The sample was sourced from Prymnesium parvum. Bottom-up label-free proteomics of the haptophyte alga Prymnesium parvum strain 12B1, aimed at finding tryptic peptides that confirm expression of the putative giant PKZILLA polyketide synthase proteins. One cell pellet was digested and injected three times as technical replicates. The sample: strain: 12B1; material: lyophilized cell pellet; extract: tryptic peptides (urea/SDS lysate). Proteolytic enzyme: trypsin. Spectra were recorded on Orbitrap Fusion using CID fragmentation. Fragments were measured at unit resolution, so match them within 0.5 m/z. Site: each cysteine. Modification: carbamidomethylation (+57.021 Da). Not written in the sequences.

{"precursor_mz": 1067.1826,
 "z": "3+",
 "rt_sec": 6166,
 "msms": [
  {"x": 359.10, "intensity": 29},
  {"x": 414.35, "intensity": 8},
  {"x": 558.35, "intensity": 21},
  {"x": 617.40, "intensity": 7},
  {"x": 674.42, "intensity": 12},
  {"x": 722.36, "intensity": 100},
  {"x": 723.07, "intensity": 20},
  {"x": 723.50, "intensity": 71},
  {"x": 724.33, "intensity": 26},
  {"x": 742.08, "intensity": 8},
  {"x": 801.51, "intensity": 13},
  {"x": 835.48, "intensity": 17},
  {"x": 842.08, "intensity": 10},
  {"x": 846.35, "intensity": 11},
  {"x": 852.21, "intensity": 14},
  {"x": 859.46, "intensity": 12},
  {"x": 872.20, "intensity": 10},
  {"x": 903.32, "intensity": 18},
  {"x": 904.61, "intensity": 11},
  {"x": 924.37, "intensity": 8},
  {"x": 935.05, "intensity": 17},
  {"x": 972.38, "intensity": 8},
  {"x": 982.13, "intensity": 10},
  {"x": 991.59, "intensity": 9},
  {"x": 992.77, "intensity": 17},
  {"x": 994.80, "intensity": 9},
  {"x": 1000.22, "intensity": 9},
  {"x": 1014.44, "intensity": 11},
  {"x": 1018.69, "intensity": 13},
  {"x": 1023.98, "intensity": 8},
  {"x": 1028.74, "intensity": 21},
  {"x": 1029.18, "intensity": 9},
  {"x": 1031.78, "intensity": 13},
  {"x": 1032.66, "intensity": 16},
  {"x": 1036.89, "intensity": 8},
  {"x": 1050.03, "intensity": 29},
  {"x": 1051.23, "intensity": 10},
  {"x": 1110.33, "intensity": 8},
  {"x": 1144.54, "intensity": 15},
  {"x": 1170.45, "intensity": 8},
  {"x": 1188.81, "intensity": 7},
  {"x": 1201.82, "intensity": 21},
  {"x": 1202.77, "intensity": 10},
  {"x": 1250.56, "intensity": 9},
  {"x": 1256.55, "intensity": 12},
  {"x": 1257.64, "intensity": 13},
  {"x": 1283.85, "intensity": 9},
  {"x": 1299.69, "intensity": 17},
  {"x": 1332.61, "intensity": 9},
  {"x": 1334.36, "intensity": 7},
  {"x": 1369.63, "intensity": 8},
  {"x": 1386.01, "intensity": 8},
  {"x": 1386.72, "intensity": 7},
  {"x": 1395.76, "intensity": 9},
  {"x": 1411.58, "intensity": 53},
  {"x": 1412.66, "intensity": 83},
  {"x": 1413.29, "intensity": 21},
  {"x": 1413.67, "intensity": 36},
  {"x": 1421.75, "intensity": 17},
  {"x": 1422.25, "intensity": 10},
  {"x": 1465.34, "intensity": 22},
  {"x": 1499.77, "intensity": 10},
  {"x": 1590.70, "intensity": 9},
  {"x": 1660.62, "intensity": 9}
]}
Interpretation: QAESAEGGAGGLSAAQLQQLMGLQGGGSSGAASPR
Certainty: 0.90
PTMs: none; Chemical formula: C129H215N43O50S; Matched intensity: 28%; Bond coverage: 10 of 34; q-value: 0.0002; From protein: Thioredoxin domain-containing protein (AB1Y20_003364, A0AB34JDV6); Taxon: Prymnesium parvum; Stretches of unproven order: Q1-A9, G10-A15, Q16-L20, L23-Q24, G26-S29, G30-A31, S33-R35
Peak assignments:
| m/z | ion |
|---|---|
| 359.10 | y(3) |
| 558.35 | y(6) |
| 801.51 | b(9) |
| 846.35 | y(10) |
| 903.32 | y(11) |
| 972.38 | y(20)^2 |
| 1000.22 | b(21)^2 |
| 1014.44 | y(12)-NH3 |
| 1028.74 | b(22)^2 |
| 1144.54 | y(13) |
| 1201.82 | y(14) |
| 1202.77 | y(14) 13C |
| 1257.64 | b(15) |
| 1283.85 | y(29)-H2O^2 |
| 1332.61 | y(15) |
| 1386.01 | b(31)^2 |
| 1412.66 | b(32)-H2O^2 |